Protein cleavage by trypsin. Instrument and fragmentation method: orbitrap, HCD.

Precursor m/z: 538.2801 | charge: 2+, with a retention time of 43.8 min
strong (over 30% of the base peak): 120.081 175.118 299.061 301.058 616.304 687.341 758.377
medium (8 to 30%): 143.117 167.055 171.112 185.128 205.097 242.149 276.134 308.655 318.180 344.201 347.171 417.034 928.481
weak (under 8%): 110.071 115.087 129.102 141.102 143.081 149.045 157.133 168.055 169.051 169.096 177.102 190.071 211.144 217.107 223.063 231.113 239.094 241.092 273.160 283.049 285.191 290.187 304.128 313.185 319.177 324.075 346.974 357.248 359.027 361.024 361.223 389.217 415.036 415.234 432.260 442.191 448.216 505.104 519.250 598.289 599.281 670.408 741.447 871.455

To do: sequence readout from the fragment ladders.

The precursor at m/z 538.2801 with charge 2+ has a neutral mass of 1074.546 Da.

From the C-terminus, the y series, with water plus one proton (19.018) as its origin:
y1 175.118: +156.100 = R
y? 448.216: +273.098 = a gap that fits C(+57.02) + L/I, or S + W (order open)
y? 519.250: +71.034 = A
y? 616.304: +97.054 = P
y? 687.341: +71.037 = A
y? 758.377: +71.036 = A
y? 871.455: +113.078 = L/I
y? 928.481: +57.026 = G
Delta mass, final y ion to intact peptide (MH+): 147.07 = F

b series, N-terminal residue first, counted from a proton (1.007):
b2 205.097: +204.090 = a gap that fits F + G (order open)
b3 318.180: +113.083 = L/I
b4 389.217: +71.037 = A

Together the steps give FGLAAPA[273.098 Da]R, with each open stretch written as its mass. Leu and Ile weigh the same, so both are written L.

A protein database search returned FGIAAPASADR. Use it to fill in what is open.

- SAD: calculated 273.096, observed 273.098
Peptide mass: 1074.546 Da (calculated).

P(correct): 0.99
Ion assignments: y6 616.304, y8 758.377, imm(F) 120.081, y7 687.341, y1 175.118, b2 205.097, b3 318.180, y6(2+) 308.655, GIA internal 242.149, GI-CO internal 143.117, GI internal 171.112, IA internal 185.128, y10 928.481, y6-NH3 599.281, y5 519.250, a4 361.223, a2 177.102, GIAA internal 313.185, b4 389.217, y4 448.216, AP internal 169.096, AP-CO internal 141.102, IA-CO internal 157.133, y6-H2O 598.289, AA-CO internal 115.087, a3 290.187, AA internal 143.081, PASAD internal 442.191, y9 871.455